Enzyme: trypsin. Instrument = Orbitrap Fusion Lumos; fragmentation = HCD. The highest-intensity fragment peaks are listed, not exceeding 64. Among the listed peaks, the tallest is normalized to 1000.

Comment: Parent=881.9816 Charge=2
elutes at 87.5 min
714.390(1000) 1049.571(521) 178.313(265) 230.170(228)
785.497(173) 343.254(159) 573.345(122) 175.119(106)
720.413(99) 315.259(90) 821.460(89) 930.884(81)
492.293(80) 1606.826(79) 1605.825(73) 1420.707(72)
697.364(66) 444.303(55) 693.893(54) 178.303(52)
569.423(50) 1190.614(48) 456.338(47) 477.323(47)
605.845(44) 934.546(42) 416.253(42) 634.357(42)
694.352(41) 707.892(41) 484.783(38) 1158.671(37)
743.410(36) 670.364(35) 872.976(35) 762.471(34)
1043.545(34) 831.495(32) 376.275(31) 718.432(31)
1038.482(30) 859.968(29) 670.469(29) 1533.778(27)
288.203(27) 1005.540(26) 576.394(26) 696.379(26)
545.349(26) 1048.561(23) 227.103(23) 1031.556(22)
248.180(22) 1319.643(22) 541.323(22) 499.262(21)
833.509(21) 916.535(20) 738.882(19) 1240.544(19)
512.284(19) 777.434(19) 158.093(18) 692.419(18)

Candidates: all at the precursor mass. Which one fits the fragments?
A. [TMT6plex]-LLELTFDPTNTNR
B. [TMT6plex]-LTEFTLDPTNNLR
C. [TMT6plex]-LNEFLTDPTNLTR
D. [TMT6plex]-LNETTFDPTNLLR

Select B ([TMT6plex]-LTEFTLDPTNNLR). Matched fragment ions of the b and y series: 5 for A, 13 for B, 3 for C and 4 for D.

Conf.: almost certain
Annotated peaks: 175.12 y1, 288.20 y2, 714.39 y6, 1043.55 y9, 1190.61 y10, 1420.71 y12, 343.25 b1, 444.30 b2, 573.35 b3, 720.41 b4, 821.46 b5, 934.55 b6, 1049.57 b7, 158.09 y1-NH3, 499.26 y4-NH3, 696.38 y6-H2O, 697.36 y6-NH3, 916.54 b6-H2O, 1031.56 b7-H2O, 315.26 a1, 545.35 a3, 692.42 a4, 872.98 prec-H2O^2, 230.17 tag ion